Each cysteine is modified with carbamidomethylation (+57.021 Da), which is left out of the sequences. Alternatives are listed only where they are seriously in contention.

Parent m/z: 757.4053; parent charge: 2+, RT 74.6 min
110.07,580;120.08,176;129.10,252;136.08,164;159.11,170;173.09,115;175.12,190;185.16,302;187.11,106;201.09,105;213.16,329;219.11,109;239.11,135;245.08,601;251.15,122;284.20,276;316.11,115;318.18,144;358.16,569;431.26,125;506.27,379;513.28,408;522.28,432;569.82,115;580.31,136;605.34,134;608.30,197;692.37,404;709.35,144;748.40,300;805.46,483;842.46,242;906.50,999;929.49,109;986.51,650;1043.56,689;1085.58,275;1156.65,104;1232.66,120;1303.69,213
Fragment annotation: 175.12 [y1], 506.27 [y4], 605.34 [y5], 692.37 [y6], 805.46 [y7], 906.50 [y8], 1043.56 [y9], 522.28 [y9²⁺], 1156.65 [y10], 245.08 [b2], 358.16 [b3], 608.30 [b5], 709.35 [b6], 513.28 [y9-H2O²⁺], 569.82 [y10-H2O²⁺], 580.31 [a5], 748.40 [prec-H2O²⁺], 159.11 [SV-CO internal], 187.11 [SV internal], 239.11 [HT internal], 251.15 [LH internal], 110.07 [Imm-H], 120.08 [Imm-F]
Sequence: DELLHTLSVPSFR
Certainty: 0.99
Molecular formula: C68H108N18O21
Calculated mass: 1512.7936 Da
Share of listed intensity explained: 68%
Protein's organism: Nasonia vitripennis
Observed mass: 1512.796 Da
Residues the ladder does not order: D1-E2, P10-F12

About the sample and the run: Species sampled: Nasonia vitripennis. The proteins had been digested by trypsin. Data were collected on Q Exactive HF.